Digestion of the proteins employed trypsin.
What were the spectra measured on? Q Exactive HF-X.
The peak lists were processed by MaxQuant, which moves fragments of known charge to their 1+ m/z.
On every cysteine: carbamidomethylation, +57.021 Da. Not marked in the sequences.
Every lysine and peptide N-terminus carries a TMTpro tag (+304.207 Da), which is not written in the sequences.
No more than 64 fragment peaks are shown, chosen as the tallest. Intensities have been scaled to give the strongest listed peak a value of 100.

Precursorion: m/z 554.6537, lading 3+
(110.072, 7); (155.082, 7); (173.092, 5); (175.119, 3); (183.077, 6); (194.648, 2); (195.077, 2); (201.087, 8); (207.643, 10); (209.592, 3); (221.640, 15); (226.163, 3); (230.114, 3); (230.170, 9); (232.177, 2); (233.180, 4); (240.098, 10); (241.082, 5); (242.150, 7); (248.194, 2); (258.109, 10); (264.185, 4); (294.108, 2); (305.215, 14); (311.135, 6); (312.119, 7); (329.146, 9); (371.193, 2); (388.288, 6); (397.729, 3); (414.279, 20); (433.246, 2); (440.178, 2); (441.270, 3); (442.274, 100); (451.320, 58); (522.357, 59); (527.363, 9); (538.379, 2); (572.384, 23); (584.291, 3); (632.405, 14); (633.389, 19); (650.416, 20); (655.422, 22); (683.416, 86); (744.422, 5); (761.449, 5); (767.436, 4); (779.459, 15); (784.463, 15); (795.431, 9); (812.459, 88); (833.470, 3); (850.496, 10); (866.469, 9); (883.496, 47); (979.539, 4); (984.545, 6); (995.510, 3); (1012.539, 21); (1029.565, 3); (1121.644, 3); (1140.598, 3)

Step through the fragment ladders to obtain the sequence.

Precursor m/z 554.6537 at 3+ works out to 1660.939 Da neutral mass.

y series (read from the C-terminus; start 19.018, water plus a proton):
y1 451.320: +432.302 = K(+304.21)
y2 522.357: +71.037 = A
y3 650.416: +128.059 = Q
y4 779.459: +129.043 = E
y5 850.496: +71.037 = A
y6 979.539: +129.043 = E
Spacing between the final y ion and MH+: 682.41 = an open gap

b series (read from the N-terminus; start 1.007, a proton):
b1 442.274: +441.267 = H with the terminal +304.21
b3 683.416: +241.142 = possibly L/I + Q
b4 812.459: +129.043 = E
b5 883.496: +71.037 = A
b6 1012.539: +129.043 = E
b7 1140.598: +128.059 = Q
Mass difference, last b ion to MH+ minus H2O: 503.34 = possibly A + K(+304.21)

Putting the steps together: H<241.142>EAEQAK. This is not a full sequence.

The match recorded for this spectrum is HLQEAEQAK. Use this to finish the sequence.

- LQ: calculated 241.143, observed 241.142
The whole peptide comes to 1660.939 Da, against 1660.939 measured.

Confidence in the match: 99%
Ion assignments:
y1+ 451.320
y1++ 226.163
y2+ 522.357
y3+ 650.416
y4+ 779.459
y5+ 850.496
y6+ 979.539
b1+ 442.274
b1++ 221.640
b3+ 683.416
b4+ 812.459
b5+ 883.496
b6+ 1012.539
b7+ 1140.598
y3-H2O+ 632.405
y3-NH3+ 633.389
y4-H2O+ 761.449
y5-NH3+ 833.470
b4-NH3+ 795.431
b4-H2O++ 397.729
b5-NH3+ 866.469
b5-H2O++ 433.246
b6-NH3+ 995.510
a1+ 414.279
a2+ 527.363
a3+ 655.422
a4+ 784.463
a6+ 984.545
internal EA-CO 173.092
internal EA-H2O 183.077
internal EA 201.087
internal QE-CO 230.114
internal QE-H2O 240.098
internal LQ 242.150
internal QE 258.109
internal QEA-H2O 311.135
internal QEA 329.146
internal LQE 371.193
Imm-H 110.072
intact tag 305.215